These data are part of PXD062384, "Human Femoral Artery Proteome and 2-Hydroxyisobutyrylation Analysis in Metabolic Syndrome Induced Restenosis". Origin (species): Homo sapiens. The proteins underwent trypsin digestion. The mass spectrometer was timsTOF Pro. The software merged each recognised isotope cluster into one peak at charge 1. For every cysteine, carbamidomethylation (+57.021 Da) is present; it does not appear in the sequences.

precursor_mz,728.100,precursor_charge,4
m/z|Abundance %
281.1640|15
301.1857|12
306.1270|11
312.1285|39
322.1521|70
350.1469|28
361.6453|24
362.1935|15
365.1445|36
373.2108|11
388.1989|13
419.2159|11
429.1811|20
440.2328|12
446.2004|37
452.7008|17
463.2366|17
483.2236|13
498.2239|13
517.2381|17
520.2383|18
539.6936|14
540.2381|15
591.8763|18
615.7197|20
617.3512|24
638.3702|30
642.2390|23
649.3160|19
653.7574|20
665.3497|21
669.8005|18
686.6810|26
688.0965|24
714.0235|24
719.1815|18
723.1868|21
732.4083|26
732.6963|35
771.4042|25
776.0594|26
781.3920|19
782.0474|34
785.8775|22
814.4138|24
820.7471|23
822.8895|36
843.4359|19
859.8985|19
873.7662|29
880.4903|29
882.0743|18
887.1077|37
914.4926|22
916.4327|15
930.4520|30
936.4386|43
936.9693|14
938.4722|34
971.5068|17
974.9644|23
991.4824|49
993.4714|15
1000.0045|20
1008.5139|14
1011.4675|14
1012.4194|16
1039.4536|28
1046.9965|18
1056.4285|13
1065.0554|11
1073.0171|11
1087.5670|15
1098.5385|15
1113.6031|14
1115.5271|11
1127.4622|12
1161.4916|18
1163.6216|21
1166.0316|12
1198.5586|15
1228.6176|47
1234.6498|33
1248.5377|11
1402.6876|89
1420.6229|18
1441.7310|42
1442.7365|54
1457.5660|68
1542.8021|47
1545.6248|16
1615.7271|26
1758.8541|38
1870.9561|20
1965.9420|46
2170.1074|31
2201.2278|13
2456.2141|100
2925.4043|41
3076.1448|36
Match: unidentified
Precursor neutral mass: 2908.371 Da